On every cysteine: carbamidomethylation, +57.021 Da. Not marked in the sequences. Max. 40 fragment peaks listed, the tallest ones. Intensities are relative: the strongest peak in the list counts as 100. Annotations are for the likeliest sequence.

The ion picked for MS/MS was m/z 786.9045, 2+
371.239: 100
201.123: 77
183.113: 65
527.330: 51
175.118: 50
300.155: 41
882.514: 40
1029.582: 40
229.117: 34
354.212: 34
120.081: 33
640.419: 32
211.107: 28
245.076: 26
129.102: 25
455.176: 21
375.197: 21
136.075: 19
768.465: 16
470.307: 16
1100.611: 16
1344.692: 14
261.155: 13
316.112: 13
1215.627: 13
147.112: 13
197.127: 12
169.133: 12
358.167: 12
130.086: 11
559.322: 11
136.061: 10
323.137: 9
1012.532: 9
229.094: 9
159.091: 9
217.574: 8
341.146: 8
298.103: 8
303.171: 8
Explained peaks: 175.118 y1 +R | 371.239 y3 +PV | 470.307 y4 +V | 527.330 y5 +G | 640.419 y6 +L | 768.465 y7 +Q | 882.514 y8 +N | 1029.582 y9 +F | 1100.611 y10 +A | 1215.627 y11 +D | 1344.692 y12 +E | 229.117 b2 +EV | 358.167 b3 +E | 354.212 y3-NH3 | 211.107 b2-H2O | 455.176 b4-H2O | 201.123 a2 | 169.133 VP-CO internal | 197.127 VP internal | 245.076 ED internal | 298.103 EDA-H2O internal | 316.112 EDA internal | 120.081 Imm-F
Assignment: EVEDAFNQLGVPVR
Estimated probability: 99%
Mods: none; Formula: C69H109N19O23; Intensity explained: 71%; Backbone bonds with an ion: 11 of 13; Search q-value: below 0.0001; Protein match: Component of cysteine desulfurase activator complex (sufB, B4EX50); Protein positions: 125-138; Residues whose order the peaks leave open: E1-V2, P12-V13

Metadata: Organisms in this study: Candida albicans and Proteus mirabilis HI4320. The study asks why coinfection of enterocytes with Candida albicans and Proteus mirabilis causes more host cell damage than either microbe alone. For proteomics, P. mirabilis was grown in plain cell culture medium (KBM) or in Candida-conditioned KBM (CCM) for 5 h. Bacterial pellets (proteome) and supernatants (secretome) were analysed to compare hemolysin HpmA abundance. The sample: strain: HI4320; medium: KBM cell culture medium; treatment: none (unconditioned medium); time: 5 h. Protease: trypsin. Acquisition instrument: Q Exactive HF.